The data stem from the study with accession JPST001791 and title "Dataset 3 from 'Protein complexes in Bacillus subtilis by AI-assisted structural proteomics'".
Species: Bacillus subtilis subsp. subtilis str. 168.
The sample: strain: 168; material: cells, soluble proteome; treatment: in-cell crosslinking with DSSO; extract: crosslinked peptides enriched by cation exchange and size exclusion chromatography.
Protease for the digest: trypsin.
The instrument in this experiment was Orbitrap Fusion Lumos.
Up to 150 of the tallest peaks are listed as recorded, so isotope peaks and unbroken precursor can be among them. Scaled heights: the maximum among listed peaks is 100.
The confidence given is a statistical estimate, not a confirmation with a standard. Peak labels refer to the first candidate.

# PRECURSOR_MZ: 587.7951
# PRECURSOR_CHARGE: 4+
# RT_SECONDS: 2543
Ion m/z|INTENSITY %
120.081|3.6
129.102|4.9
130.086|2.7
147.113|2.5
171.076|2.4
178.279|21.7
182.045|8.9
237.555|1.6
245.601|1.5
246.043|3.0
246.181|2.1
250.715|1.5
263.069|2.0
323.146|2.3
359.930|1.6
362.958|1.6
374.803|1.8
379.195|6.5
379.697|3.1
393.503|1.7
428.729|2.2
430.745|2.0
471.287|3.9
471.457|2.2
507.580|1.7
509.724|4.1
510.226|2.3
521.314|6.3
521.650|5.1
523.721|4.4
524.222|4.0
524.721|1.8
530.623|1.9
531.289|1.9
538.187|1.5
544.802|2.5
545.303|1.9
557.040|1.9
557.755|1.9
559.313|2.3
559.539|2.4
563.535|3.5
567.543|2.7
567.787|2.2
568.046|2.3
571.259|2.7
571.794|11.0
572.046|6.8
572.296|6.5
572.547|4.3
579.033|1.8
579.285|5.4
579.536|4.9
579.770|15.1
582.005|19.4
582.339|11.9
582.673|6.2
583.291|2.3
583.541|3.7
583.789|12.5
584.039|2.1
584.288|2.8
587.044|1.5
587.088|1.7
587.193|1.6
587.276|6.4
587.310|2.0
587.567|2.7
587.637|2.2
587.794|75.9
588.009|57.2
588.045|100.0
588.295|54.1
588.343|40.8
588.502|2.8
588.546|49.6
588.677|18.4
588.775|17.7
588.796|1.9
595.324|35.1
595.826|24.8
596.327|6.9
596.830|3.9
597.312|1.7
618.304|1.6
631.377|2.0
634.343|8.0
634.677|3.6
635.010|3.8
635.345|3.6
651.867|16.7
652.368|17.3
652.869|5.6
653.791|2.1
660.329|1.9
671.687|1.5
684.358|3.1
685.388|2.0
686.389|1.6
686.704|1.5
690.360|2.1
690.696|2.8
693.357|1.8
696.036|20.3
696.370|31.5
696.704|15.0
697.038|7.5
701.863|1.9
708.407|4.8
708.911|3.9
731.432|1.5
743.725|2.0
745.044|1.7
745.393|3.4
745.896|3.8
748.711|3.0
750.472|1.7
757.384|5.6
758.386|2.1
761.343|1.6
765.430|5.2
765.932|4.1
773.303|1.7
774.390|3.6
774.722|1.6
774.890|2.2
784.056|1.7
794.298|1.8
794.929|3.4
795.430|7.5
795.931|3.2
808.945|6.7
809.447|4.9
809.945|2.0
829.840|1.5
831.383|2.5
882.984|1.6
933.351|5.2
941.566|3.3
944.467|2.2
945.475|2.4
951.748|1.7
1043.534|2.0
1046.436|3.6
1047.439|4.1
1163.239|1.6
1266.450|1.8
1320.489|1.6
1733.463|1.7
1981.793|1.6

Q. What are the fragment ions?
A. 120.081 [immonium F], 129.102 [y1-H2O], 130.086 [y1-NH3], 147.113 [y1], 246.181 [y2], 263.069 [b2], 323.146 [int GQH], 430.745 [y7^2], 523.721 [b9^2], 524.222 [b9^2 isotope], 524.721 [b9^2 2nd isotope], 544.802 [y9^2], 545.303 [y9^2 isotope], 571.259 [b10-H2O^2], 571.794 [p-CH4SO^4], 572.046 [p-CH4SO^4 isotope], 572.296 [p-CH4SO^4 2nd isotope], 572.547 [p-CH4SO^4 3rd isotope], 583.291 [p-H2O^4], 583.541 [p-NH3^4], 587.794 [p^4], 588.045 [p^4 isotope], 588.295 [p^4 2nd isotope], 588.546 [p^4 3rd isotope], 595.324 [y10^2], 595.826 [y10^2 isotope], 596.327 [y10^2 2nd isotope], 596.830 [y10^2 3rd isotope], 634.343 [y16^3], 634.677 [y16^3 isotope], 635.010 [y16^3 2nd isotope], 635.345 [y16^3 3rd isotope], 651.867 [y11^2], 652.368 [y11^2 isotope], 652.869 [y11^2 2nd isotope], 696.036 [y18^3], 696.370 [y18^3 isotope], 696.704 [y18^3 2nd isotope], 697.038 [y18^3 3rd isotope], 708.407 [y12^2], 708.911 [y12^2 isotope], 745.044 [y19^3], 765.430 [y13^2], 765.932 [y13^2 isotope], 808.945 [y14^2], 809.447 [y14^2 isotope], 809.945 [y14^2 2nd isotope], 933.351 [b8], 1046.436 [b9], 1047.439 [b9 isotope]

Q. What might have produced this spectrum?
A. DM(ox)GQHFSNLITIDRDETIVK, high, 99%